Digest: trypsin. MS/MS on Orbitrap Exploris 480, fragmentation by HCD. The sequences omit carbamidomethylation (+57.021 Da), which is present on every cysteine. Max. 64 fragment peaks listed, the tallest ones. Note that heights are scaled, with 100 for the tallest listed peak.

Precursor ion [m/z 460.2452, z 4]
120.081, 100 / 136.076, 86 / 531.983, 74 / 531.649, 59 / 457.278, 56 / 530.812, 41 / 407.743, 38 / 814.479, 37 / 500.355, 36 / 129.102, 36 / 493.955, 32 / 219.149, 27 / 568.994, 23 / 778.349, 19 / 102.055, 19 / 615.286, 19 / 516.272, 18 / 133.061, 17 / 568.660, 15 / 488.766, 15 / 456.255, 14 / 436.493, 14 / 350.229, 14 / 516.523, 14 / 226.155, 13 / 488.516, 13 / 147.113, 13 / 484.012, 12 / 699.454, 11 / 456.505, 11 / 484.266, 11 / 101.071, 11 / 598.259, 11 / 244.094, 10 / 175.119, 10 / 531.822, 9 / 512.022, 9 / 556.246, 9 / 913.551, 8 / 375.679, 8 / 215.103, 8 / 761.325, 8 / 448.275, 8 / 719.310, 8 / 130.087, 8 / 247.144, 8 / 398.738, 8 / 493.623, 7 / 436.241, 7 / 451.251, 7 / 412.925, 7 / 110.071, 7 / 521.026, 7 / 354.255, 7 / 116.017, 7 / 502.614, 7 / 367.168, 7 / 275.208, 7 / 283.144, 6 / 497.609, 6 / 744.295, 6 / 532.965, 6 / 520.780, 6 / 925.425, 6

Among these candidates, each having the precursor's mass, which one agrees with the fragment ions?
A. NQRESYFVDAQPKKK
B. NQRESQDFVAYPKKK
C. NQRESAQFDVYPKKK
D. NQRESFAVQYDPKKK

A.

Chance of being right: 0.99
Fragment annotation: 101.07 is imm. Q; 102.06 is imm. E; 120.08 is imm. F; 129.10 is y1-H2O; 130.09 is y1-NH3; 136.08 is imm. Y; 147.11 is y1; 215.10 is int. VD; 219.15 is int. FV-CO; 226.16 is int. PK; 247.14 is int. FV; 275.21 is y2; 350.23 is y6 2+; 398.74 is y7-H2O 2+; 407.74 is y7 2+; 448.28 is y8-H2O 2+; 457.28 is y8 2+; 500.36 is y4; 530.81 is y9 2+; 598.26 is b5-NH3; 615.29 is b5; 699.45 is y6; 761.33 is b6-NH3; 778.35 is b6; 814.48 is y7; 913.55 is y8; 925.43 is b7